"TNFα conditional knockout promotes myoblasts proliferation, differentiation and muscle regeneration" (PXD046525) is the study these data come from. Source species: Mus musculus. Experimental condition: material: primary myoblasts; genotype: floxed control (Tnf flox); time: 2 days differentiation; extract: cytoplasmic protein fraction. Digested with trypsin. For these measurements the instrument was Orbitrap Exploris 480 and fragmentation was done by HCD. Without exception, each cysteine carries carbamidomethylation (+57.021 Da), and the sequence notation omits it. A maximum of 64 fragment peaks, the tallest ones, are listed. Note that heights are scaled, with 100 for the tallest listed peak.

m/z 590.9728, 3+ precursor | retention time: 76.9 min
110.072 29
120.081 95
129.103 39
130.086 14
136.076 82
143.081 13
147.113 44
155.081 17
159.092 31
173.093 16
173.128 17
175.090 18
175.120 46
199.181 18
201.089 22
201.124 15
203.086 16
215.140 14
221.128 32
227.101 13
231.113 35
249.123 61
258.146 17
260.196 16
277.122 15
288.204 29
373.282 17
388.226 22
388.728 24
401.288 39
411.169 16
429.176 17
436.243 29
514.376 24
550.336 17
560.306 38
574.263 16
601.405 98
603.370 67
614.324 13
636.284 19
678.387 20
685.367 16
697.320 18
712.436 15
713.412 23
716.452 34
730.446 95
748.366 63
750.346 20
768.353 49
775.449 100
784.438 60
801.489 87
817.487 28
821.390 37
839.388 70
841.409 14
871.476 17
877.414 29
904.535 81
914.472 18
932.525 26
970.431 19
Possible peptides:
1. GPSPETGAAAMAESIIIR	99%
Modifications: none; Error: -0.9 ppm; Cleavages seen: 11 of 17; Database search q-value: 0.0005; Source protein: Nuclear protein localization protein 4 homolog (Nploc4, A0A991EQV5); Protein positions: 34-51; Observed mass: 1769.897 Da; Residues the ladder does not order: G1-P2, S3-A8
Peaks accounted for:
110.072 29 unknown
120.081 95 unknown
129.103 39 unknown
130.086 14 unknown
136.076 82 unknown
143.081 13 unknown
147.113 44 unknown
155.081 17 b2
159.092 31 unknown
173.093 16 unknown
173.128 17 unknown
175.090 18 unknown
175.120 46 y1
199.181 18 unknown
201.089 22 unknown
201.124 15 unknown
203.086 16 unknown
215.140 14 unknown
221.128 32 unknown
227.101 13 unknown
231.113 35 unknown
249.123 61 unknown
258.146 17 unknown
260.196 16 unknown
277.122 15 unknown
288.204 29 y2
373.282 17 unknown
388.226 22 unknown
388.728 24 unknown
401.288 39 y3
411.169 16 unknown
429.176 17 unknown
436.243 29 unknown
514.376 24 y4
550.336 17 unknown
560.306 38 unknown
574.263 16 unknown
601.405 98 y5
603.370 67 unknown
614.324 13 unknown
636.284 19 unknown
678.387 20 unknown
685.367 16 unknown
697.320 18 b8
712.436 15 y6-H2O
713.412 23 y6-NH3
716.452 34 unknown
730.446 95 y6
748.366 63 unknown
750.346 20 b9-H2O
768.353 49 b9
775.449 100 unknown
784.438 60 unknown
801.489 87 y7
817.487 28 unknown
821.390 37 b10-H2O
839.388 70 b10
841.409 14 unknown
871.476 17 unknown
877.414 29 unknown
904.535 81 unknown
914.472 18 unknown
932.525 26 y8
970.431 19 b11